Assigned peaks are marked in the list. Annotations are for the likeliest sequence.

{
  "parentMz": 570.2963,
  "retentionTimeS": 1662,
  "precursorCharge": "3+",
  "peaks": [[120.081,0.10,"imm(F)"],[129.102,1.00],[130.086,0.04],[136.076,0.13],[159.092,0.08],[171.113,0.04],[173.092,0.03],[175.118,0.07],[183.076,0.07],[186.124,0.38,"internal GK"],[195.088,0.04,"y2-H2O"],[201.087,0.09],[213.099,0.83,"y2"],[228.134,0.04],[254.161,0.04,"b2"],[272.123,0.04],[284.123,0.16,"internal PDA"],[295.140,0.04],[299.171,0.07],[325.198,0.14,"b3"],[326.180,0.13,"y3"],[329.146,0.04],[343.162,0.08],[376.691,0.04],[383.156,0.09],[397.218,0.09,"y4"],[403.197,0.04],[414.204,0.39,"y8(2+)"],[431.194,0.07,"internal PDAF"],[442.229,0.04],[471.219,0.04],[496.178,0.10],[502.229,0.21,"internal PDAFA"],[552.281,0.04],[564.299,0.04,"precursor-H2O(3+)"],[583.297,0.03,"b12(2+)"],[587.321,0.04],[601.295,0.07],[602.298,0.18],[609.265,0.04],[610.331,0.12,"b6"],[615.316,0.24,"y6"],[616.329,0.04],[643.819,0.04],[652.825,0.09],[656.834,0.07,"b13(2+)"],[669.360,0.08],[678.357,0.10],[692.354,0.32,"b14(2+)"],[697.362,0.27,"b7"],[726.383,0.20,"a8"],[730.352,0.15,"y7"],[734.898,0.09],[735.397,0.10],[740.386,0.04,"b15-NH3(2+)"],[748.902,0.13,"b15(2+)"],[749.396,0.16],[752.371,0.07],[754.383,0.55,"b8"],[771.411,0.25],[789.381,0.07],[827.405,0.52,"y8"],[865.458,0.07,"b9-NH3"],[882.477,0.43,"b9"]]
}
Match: RPAPSTSGKPDAFAIHG (confidence 99%)
Modified residues: none | Calculated mass: 1707.8693 Da | Cleavages seen: 12 of 16 | Protein match: Transcriptional regulator, GntR family (Pden_2922, A1B662) | Location: 205-221

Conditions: Taxon: Paracoccus denitrificans SD1. Sample conditions: material: cells. Enzymatic digestion was performed using trypsin. The spectra come from Orbitrap Exploris 480, and fragmentation was by HCD.